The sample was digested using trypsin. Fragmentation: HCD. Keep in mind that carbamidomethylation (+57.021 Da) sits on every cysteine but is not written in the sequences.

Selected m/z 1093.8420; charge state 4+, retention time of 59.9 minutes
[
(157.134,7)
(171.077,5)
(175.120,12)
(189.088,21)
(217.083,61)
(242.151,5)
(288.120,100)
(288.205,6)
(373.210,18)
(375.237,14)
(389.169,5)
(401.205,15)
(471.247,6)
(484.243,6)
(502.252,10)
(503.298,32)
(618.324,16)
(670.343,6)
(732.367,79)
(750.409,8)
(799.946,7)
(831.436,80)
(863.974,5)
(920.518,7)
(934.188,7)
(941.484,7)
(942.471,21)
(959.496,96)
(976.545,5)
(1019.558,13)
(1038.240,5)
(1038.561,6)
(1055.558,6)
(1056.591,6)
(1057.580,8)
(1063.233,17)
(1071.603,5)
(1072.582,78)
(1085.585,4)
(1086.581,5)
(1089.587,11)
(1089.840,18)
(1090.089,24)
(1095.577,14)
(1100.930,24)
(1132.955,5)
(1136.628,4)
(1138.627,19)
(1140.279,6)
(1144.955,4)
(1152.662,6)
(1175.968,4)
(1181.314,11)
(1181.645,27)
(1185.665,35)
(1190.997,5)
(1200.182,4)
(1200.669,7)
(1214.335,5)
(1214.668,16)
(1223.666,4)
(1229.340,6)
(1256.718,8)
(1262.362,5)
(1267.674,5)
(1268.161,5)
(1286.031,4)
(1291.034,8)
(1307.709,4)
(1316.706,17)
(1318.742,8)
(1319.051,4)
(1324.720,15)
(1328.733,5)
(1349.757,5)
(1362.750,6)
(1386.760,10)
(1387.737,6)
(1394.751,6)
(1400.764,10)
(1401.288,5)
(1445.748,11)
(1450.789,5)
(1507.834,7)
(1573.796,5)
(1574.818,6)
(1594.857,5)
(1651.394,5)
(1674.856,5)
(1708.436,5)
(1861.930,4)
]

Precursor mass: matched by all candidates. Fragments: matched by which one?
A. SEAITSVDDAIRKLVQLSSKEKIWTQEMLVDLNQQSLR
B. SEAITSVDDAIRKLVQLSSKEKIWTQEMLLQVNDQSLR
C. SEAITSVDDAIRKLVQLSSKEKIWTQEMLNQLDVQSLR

The answer is B. b and y ions that find a matching peak: 30 for A, 35 for B and 31 for C.

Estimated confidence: very high
Annotated peaks: y_1+ (175.120), a_2+ (189.088), b_2+ (217.083), int. QL (242.151), b_3+ (288.120), y_2+ (288.205), a_4+ (373.210), y_3+ (375.237), b_4+ (401.205), y_8-H2O++ (471.247), b_5-H2O+ (484.243), b_5+ (502.252), y_4+ (503.298), y_5+ (618.324), b_7-H2O+ (670.343), y_6+ (732.367), b_14++ (750.409), b_15++ (799.946), y_7+ (831.436), b_16++ (863.974), b_17++ (920.518), y_8-H2O+ (941.484), y_8-NH3+ (942.471), y_8+ (959.496), b_26+++ (976.545), b_27+++ (1019.558), y_9-NH3+ (1055.558), b_28+++ (1063.233), b_20++ (1071.603), y_9+ (1072.582), p-NH3++++ (1089.587), p-NH3++++ isotope (1089.840), p-NH3++++ 2nd isotope (1090.089), b_29+++ (1100.930), b_30+++ (1138.627), b_31+++ (1181.314), b_31+++ isotope (1181.645), y_10+ (1185.665), b_32+++ (1214.335), b_32+++ isotope (1214.668), b_23++ (1256.718), y_33+++ (1291.034), y_11+ (1316.706), y_34+++ (1324.720), b_24++ (1349.757), y_23++ (1387.737), y_12+ (1445.748), y_13+ (1573.796), y_14+ (1674.856)